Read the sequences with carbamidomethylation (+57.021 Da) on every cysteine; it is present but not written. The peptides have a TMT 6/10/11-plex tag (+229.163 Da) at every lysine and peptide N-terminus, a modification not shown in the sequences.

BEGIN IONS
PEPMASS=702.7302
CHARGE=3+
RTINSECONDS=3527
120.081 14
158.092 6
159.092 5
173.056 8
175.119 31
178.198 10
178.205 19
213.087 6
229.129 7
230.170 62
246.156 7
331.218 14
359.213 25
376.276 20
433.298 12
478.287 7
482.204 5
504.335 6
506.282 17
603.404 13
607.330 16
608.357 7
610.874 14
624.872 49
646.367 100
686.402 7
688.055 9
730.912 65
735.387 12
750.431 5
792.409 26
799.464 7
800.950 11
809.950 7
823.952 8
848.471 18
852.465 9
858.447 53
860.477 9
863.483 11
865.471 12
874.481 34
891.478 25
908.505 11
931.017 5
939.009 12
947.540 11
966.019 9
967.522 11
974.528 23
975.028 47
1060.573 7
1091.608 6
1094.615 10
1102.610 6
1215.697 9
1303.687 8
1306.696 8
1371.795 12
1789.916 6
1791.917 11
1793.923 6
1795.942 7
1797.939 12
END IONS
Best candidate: EFTQGVKPDWTIAR [0.99]
Modified residues: only the fixed ones
Chemical formula: C91[13C]8H154N22[15N]2O26
Theoretical neutral mass: 2105.1675 Da
Error: +0.6 ppm
Cleavages seen: 12 of 13
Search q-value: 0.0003
Protein's organism: Mus musculus
Precursor neutral mass: 2105.169 Da
Residues whose order the peaks leave open: P8-D9
Ion assignments: 120.08 Imm-F, 158.09 y1-NH3+, 159.09 Imm-W, 175.12 y1+, 213.09 internal PD, 229.13 y2-NH3+, 230.17 cleaved tag, 246.16 y2+, 331.22 a1+, 359.21 b1+, 478.29 a2+, 506.28 b2+, 607.33 b3+, 608.36 y8++, 624.87 b7++, 646.37 y5+, 686.40 y10++, 730.91 b9++, 735.39 b4+, 750.43 y11++, 792.41 b5+, 800.95 y12++, 823.95 b10++, 858.45 y7+, 863.48 a6+, 865.47 b11-H2O++, 874.48 b11++, 891.48 b6+, 931.02 b12++, 1215.70 y8+, 1371.80 y10+

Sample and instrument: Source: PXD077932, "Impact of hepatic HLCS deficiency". The specimen is from Mus musculus. Sample details: run type: fraction series; material: liver; genotype: Hlcs floxed; time: 24 h fasted; tmt mix: eGFP-injected control and iCre-injected Hlcs liver knockout; fraction: 9. enzyme=trypsin. The instrument in this experiment was Orbitrap Fusion Lumos; ions were fragmented by HCD.